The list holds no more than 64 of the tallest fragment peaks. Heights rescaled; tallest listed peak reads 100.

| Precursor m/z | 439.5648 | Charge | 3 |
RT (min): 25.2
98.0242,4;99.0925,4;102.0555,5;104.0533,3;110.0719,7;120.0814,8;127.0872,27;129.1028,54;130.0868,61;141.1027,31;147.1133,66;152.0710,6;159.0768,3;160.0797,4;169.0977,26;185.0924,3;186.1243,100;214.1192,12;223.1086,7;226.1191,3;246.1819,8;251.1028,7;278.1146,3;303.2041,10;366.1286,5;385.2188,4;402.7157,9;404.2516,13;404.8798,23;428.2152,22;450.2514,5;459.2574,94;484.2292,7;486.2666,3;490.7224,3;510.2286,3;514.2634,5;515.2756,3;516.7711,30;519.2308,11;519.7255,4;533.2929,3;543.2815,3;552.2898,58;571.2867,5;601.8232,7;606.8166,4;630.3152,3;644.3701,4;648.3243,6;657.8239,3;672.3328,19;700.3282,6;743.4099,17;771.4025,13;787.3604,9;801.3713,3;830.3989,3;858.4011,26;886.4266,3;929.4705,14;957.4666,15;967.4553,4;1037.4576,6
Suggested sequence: NVADLRDETGVK
Estimated confidence: confident, 99%
Modifications: none | Chemical formula: C54H93N17O21 | Cleavages seen: 11 of 11 | Stretches of unproven order: none
Matched peaks:
  186.1243 a_2
  459.2574 y_8++
  147.1133 y_1
  130.0868 y_1-NH3
  552.2898 y_10++
  129.1028 y_1-H2O
  516.7711 y_9++
  404.2516 y_4
  214.1192 b_2
  303.2041 y_3
  402.7157 y_7++
  246.1819 y_2
  601.8232 y_11++
  648.3243 y_6
  450.2514 y_8-H2O++
  102.0555 E immonium
  514.2634 internal LRDE
  385.2188 internal DLR
  159.0768 internal TG
  543.2815 y_10-H2O++
  630.3152 y_6-H2O
  533.2929 y_5

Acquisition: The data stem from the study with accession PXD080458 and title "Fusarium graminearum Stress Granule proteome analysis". organism=Fusarium graminearum. Stress granule-enriched fraction separated by SDS-PAGE; bands excised and trypsin digested; EASY-nLC-1000 with PepMap C18, 90 min gradient; Q Exactive, positive mode, data-dependent top-10 HCD. Sample conditions: extract: stress granule-enriched fraction. Digestion: trypsin. Spectra from Q Exactive.